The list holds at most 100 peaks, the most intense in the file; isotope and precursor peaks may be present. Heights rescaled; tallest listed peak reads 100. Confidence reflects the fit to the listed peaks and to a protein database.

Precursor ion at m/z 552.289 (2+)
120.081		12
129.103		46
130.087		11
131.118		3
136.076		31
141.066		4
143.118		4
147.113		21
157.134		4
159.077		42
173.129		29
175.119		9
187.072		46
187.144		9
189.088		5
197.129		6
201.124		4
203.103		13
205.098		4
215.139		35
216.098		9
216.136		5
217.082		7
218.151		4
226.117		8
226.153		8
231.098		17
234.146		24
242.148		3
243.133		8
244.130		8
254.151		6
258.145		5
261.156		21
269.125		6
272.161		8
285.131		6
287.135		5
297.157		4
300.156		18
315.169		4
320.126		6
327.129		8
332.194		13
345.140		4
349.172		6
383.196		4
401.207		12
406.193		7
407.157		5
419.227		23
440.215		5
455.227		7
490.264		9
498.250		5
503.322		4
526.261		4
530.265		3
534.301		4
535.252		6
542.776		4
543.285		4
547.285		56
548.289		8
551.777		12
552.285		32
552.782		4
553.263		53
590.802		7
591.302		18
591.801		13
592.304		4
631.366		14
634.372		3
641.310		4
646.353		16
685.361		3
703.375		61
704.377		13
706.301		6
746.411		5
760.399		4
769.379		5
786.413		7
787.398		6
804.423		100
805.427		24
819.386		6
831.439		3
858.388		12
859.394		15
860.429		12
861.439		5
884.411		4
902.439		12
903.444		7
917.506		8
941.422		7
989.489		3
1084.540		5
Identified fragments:
y1-H2O 129.103
y1-NH3 130.087
y1 147.113
a2 159.077
b2 187.072
int IT-CO 187.144
int IT-H2O 197.129
int IT 215.139
int GAS 216.098
y2-NH3 244.130
int TGV 258.145
y2 261.156
a3 272.161
int GASA 287.135
b3 300.156
y3-NH3 315.169
y3 332.194
b4-H2O 383.196
b4 401.207
y4 419.227
b5-H2O 440.215
y5 490.264
precursor-H2O(2+) 543.285
y6 547.285
y6 13C 548.289
y7 646.353
y8 703.375
y8 13C 704.377
y9-H2O 786.413
y9-NH3 787.398
y9 804.423
y9 13C 805.427
y10 917.506
Peptide matches:
1. DAITGVGASANK 99%
Mods: none | Share of listed intensity explained: 53% | Cleavages seen: 10 of 11 | Protein match: Ubiquitin-conjugating enzyme E2 H (A0A8R2AMB8) | Species: Bombyx mori | Residues whose order the peaks leave open: D1-A2

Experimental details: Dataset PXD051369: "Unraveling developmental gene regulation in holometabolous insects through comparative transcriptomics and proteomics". The sample under study is from Bombyx mori. Sample details: material: whole animal; time: pupa, day 3 post-pupation; stage: pupa. The protease used was trypsin. Mass spectrometer: Orbitrap Exploris 480. Fragmentation method: HCD.